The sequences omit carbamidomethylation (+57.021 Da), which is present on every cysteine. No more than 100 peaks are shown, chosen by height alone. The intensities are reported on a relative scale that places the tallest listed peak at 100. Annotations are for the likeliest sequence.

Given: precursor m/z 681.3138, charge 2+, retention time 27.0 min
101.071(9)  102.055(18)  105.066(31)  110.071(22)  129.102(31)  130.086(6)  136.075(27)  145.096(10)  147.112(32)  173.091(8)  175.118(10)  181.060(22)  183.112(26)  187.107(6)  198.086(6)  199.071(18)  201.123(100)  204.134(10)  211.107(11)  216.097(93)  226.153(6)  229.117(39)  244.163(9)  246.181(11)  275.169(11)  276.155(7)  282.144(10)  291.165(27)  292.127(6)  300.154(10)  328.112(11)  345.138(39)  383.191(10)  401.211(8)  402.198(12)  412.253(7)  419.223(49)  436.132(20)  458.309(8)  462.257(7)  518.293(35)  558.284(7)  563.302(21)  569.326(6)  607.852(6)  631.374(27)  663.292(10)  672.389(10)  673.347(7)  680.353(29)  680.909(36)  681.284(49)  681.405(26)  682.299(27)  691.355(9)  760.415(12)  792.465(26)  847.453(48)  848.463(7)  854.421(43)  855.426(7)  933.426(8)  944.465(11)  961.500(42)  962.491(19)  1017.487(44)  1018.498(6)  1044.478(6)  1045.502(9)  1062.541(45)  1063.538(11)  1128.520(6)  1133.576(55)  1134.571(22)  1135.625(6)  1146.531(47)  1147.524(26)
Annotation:
* 147.112 = y1
* 276.155 = y2
* 462.257 = y4
* 563.302 = y5
* 691.355 = y6
* 854.421 = y7
* 1017.487 = y8
* 1146.531 = y9
* 216.097 = b2
* 345.138 = b3
* 129.102 = y1-H2O
* 130.086 = y1-NH3
* 673.347 = y6-H2O
* 1128.520 = y9-H2O
* 198.086 = b2-H2O
* 199.071 = b2-NH3
* 328.112 = b3-NH3
* 101.071 = immonium Q
* 102.055 = immonium E
* 136.075 = immonium Y
* 855.426 = y7 13C
* 1018.498 = y8 13C
Candidates:
#1 SQEYYQTSVEK, 99%
Mods: none
Chemical formula: C59H88N14O23
Theoretical neutral mass: 1360.6147 Da
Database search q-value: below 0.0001
Order not fixed by the main ion series: S1-Q2, S8-V9
Apparently also in the isolation window: EVATNSELVQSGK (2+, m/z 681.35): y2 204.134, b2 229.117, y3 291.165, b3 300.154, y4 419.223, y5 518.293, y6 631.374, y7 760.415, y8 847.453, y10 1062.541, y11 1133.576

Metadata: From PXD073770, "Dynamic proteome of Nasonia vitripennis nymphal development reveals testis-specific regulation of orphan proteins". The sample under study is from Nasonia vitripennis. Protein digestion was performed with trypsin. MS/MS acquired on Q Exactive HF.